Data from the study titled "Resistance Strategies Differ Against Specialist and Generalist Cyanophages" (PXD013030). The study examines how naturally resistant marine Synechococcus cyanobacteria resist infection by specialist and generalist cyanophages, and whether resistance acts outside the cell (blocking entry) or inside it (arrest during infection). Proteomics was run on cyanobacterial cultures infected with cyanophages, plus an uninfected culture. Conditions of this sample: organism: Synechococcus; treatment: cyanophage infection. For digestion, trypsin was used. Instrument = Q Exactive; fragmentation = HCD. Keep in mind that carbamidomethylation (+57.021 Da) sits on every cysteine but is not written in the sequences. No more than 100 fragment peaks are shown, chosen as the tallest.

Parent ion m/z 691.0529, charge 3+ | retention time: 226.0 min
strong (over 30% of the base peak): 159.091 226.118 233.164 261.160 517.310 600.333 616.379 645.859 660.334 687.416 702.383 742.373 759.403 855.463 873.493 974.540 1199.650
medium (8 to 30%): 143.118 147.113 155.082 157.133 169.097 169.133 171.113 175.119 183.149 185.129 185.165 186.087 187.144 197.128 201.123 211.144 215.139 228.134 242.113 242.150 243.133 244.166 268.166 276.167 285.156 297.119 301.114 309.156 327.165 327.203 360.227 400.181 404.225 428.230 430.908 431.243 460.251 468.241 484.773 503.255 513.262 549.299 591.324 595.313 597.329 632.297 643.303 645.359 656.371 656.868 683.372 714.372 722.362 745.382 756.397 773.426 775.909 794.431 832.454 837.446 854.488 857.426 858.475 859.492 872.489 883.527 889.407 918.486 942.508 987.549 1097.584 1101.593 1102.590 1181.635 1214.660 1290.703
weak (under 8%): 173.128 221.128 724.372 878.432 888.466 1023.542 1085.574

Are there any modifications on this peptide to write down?
Nope.

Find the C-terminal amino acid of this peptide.
Arginine, written R.

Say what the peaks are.
175.119 → y1 +R
276.167 → y2 +T
404.225 → y3 +Q
517.310 → y4 +L
616.379 → y5 +V
687.416 → y6 +A
873.493 → y7 +W
974.540 → y8 +T
1102.590 → y9 +Q
1199.650 → y10 +P
600.333 → y10 2+
656.868 → y11 2+ +L
261.160 → b2 +FL
360.227 → b3 +V
660.334 → b6 +DAN
759.403 → b7 +V
872.489 → b8 +L
1097.584 → b10 +PQ
1085.574 → y9-NH3
591.324 → y10-H2O 2+
643.303 → b6-NH3
742.373 → b7-NH3
854.488 → b8-H2O
855.463 → b8-NH3
1181.635 → b11-NH3
233.164 → a2
143.118 → internal AV-CO
171.113 → internal AV
183.149 → internal LP-CO
186.087 → internal AN
211.144 → internal LP
226.118 → internal PQ
242.150 → internal LQ
285.156 → internal ANV
301.114 → internal DAN
309.156 → internal PQT-H2O
327.165 → internal PQT
327.203 → internal NVL
400.181 → internal VDAN
159.091 → imm. W

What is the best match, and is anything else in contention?
FLVDANVLPQTWAVLQTR, probability 0.90
Likely co-fragmented peptide: APLNQAEIQASIK, charge 2, m/z 691.89; its peaks: y1 147.113, b2 169.097, b8 837.446, y8 859.492, y9 987.549, y10 1101.593